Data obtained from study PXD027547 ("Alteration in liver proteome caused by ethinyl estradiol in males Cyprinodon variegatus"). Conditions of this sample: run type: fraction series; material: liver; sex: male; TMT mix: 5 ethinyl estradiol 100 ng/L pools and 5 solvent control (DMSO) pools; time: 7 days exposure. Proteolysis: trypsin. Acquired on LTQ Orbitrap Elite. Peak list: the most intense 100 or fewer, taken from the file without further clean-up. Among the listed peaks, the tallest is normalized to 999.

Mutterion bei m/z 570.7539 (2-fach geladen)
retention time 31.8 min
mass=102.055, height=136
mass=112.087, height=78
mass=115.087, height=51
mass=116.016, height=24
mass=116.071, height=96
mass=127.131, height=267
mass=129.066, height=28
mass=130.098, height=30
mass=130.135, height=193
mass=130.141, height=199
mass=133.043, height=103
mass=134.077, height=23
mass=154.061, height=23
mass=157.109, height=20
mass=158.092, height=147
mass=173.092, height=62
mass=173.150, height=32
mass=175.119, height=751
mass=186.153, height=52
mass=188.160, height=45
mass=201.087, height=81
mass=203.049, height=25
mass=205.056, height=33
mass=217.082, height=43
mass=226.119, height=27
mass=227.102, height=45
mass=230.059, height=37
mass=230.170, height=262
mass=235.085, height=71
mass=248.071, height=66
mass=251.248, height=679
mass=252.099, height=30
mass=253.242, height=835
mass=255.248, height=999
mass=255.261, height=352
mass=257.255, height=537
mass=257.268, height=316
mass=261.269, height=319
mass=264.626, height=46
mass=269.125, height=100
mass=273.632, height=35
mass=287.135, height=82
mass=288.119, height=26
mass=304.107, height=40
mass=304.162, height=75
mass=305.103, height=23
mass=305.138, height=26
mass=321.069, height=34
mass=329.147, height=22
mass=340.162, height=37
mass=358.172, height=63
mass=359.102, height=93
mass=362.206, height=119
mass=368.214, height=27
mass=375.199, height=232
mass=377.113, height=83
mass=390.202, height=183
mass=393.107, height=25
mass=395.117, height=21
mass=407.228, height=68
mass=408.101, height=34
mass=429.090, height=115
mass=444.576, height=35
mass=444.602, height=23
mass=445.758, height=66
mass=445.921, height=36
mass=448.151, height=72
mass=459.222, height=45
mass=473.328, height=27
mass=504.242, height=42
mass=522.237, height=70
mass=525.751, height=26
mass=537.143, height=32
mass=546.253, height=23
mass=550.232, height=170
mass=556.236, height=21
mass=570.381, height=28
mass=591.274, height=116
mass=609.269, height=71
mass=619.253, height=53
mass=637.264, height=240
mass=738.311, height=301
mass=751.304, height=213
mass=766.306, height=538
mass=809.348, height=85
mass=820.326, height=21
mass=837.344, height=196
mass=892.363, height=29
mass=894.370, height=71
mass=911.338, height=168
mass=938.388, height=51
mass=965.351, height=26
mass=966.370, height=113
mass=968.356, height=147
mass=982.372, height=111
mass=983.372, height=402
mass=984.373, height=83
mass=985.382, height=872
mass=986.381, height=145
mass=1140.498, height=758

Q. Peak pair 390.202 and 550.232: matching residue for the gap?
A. The peaks are 160.030 apart, matching cysteine (C) with carbamidomethylation with residue mass 160.031.

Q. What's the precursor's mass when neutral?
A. 1139.493 Da, where the mass equals 2 times (m/z − 1.00728).

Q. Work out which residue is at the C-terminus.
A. Arginine, written R.

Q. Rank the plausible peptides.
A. {"[+229.1629]-C[+57.0215]C[+57.0215]SEAER": 0.99}

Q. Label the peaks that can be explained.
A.
102.055 immonium E
112.087 immonium R-NH3
127.131 reporter ion
130.135 reporter ion
130.141 reporter ion
133.043 immonium C(cam)
157.109 y1-H2O
158.092 y1-NH3
175.119 y1
230.170 cleaved tag
287.135 y2-NH3
288.119 internal SEA
304.162 y2
358.172 y3-NH3
359.102 internal C[+57.0215]SE-H2O
362.206 a1
375.199 y3
377.113 internal C[+57.0215]SE
390.202 b1
448.151 internal C[+57.0215]SEA
504.242 y4
522.237 a2
550.232 b2
591.274 y5
609.269 a3
619.253 b3-H2O
637.264 b3
738.311 a4
751.304 y6
766.306 b4
809.348 a5
837.344 b5
1140.498 prec